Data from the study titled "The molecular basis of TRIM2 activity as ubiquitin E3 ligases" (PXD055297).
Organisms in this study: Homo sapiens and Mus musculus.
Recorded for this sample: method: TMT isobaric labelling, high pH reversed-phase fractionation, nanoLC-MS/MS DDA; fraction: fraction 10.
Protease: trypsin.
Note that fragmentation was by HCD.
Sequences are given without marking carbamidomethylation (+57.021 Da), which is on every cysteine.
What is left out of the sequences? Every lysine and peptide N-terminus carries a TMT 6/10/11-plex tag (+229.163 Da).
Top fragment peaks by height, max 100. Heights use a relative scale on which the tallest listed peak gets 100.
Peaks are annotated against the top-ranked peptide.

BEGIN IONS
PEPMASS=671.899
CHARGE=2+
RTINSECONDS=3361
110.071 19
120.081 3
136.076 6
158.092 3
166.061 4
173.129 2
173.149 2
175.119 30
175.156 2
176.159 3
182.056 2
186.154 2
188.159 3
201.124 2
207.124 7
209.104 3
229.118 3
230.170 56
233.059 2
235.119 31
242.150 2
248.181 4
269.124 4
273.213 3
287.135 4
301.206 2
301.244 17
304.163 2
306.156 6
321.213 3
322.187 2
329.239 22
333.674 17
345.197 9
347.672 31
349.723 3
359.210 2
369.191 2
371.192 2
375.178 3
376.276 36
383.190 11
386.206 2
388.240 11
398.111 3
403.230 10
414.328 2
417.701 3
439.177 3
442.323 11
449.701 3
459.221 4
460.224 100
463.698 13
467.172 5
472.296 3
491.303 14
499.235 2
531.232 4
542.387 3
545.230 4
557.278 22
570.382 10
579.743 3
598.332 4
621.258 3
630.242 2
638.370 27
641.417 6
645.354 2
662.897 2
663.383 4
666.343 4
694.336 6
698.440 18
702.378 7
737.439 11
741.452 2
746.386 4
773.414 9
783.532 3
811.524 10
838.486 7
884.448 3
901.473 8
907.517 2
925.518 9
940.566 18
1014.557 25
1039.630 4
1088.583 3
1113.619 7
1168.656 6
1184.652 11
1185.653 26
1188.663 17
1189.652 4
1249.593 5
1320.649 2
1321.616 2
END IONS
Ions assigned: 175.119 is y1 +R; 304.163 is y2 +E; 403.230 is y3 +V; 645.354 is y5 +LE; 702.378 is y6 +G; 773.414 is y7 +A; 901.473 is y8 +Q; 1014.557 is y9 +L; 329.239 is b1 +V; 442.323 is b2 +L; 570.382 is b3 +Q; 641.417 is b4 +A; 698.440 is b5 +G; 811.524 is b6 +L; 940.566 is b7 +E; 1039.630 is b8 +V; 158.092 is y1-NH3; 287.135 is y2-NH3; 386.206 is y3-NH3; 884.448 is y8-NH3; 301.244 is a1; 414.328 is a2; 542.387 is a3; 783.532 is a6; 662.897 is prec-H2O++; 663.383 is prec-NH3++; 242.150 is internal-AGL; 371.192 is internal-AGLE; 230.170 is intact tag
Peptide: VLQAGLEVER [almost certain]
Elemental formula: C56[13C]4H104N15[15N]O18 | Monoisotopic mass: 1341.7819 Da | Explained intensity: 33% | Cleavages seen: 9 of 9 | Precursor neutral mass: 1341.783 Da